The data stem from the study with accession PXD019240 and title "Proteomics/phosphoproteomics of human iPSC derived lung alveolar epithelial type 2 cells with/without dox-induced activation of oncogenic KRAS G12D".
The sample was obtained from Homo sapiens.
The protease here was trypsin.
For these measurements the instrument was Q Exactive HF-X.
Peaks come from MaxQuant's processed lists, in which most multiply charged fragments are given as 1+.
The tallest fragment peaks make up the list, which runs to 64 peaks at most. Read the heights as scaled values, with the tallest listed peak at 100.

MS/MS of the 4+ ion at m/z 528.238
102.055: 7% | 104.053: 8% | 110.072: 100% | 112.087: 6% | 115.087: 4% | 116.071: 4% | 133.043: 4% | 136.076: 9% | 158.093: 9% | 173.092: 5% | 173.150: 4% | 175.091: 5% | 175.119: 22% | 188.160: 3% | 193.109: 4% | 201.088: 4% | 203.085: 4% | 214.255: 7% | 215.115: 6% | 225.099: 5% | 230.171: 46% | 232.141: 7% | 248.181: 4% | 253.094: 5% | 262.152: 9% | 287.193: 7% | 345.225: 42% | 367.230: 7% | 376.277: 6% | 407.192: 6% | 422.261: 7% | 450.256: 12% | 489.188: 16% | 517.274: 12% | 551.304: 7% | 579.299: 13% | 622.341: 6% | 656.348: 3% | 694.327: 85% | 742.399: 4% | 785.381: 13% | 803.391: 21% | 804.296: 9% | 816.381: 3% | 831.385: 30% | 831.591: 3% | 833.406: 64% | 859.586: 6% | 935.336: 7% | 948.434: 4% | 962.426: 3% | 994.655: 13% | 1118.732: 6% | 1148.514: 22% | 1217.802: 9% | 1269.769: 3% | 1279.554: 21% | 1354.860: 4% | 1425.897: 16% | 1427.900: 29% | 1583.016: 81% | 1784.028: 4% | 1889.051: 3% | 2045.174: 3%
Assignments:
m/z 102.055: E immonium
m/z 104.053: M immonium
m/z 110.072: H immonium
m/z 112.087: R-NH3 immonium
m/z 133.043: C(cam) immonium
m/z 136.076: Y immonium
m/z 158.093: y1-NH3
m/z 173.092: int AE-CO
m/z 175.091: int MA-CO
m/z 175.119: y1
m/z 201.088: int AE
m/z 203.085: int MA
m/z 215.115: y2-NH3
m/z 225.099: int DH-CO
m/z 230.171: tag ion
m/z 232.141: y2
m/z 253.094: int DH
m/z 287.193: b1
m/z 345.225: y3
m/z 407.192: b5-H2O^2+
m/z 422.261: a2
m/z 450.256: b2
m/z 489.188: int DC[Carbamidomethyl]RG
m/z 517.274: y5
m/z 551.304: a3
m/z 579.299: b3
m/z 656.348: y6-NH3
m/z 694.327: b4
m/z 803.391: a5
m/z 816.381: y7-NH3
m/z 831.385: b5
m/z 833.406: y7
m/z 948.434: y8
m/z 962.426: b6
m/z 1148.514: y10
m/z 1279.554: y11
Suggested sequence: [TMT6plex]-GYEDHMAEDC[Carbamidomethyl]RGDIGR (prob. 99%)
Elemental formula: C82[13C]4H133N26[15N]O31S2
Calculated mass: 2108.9207 Da
Matched intensity: 70%
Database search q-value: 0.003
Source protein: ELAV-like protein 1 (ELAVL1, Q15717)
Location: 4-19
Taxon: Homo sapiens
Order not shown by the fragments: A7-E8, C10-R11, G12-D13